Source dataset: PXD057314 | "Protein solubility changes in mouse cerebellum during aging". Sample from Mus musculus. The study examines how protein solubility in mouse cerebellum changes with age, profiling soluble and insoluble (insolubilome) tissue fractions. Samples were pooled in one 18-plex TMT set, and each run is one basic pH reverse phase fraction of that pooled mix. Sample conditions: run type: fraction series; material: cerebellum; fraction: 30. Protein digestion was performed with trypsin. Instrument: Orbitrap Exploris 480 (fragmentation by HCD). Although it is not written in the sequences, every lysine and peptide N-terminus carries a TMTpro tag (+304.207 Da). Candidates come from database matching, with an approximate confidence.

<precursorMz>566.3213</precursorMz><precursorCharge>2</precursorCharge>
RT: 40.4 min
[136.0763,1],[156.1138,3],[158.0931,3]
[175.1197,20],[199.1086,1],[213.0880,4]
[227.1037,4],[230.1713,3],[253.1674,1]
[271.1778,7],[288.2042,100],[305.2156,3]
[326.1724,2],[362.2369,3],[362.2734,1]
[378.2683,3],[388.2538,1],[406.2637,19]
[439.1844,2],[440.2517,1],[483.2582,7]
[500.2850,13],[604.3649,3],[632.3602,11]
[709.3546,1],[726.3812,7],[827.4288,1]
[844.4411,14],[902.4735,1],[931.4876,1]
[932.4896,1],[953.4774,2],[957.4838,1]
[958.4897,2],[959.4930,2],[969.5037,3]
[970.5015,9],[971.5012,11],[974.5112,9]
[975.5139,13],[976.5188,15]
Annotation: 175.1197 [y1 +R]; 288.2042 [y2 +I]; 500.2850 [y4 +PD]; 726.3812 [y6 +PE]; 406.2637 [b1 +T]; 632.3602 [b3 +PE]; 844.4411 [b5 +PD]; 158.0931 [y1-NH3]; 271.1778 [y2-NH3]; 483.2582 [y4-NH3]; 709.3546 [y6-NH3]; 378.2683 [a1]; 604.3649 [a3]; 199.1086 [int. PE-CO]; 213.0880 [int. PD]; 227.1037 [int. PE]; 326.1724 [int. PDI]; 439.1844 [int. PEPD]; 305.2156 [tag ion]
Best hit: TPEPDIR
Estimated confidence: high, 90%
Mods: only the fixed ones
Theoretical neutral mass: 1130.6256 Da
Precursor error: +2.1 ppm
Explained intensity: 72%
Taxon: Mus musculus
Precursor neutral mass: 1130.628 Da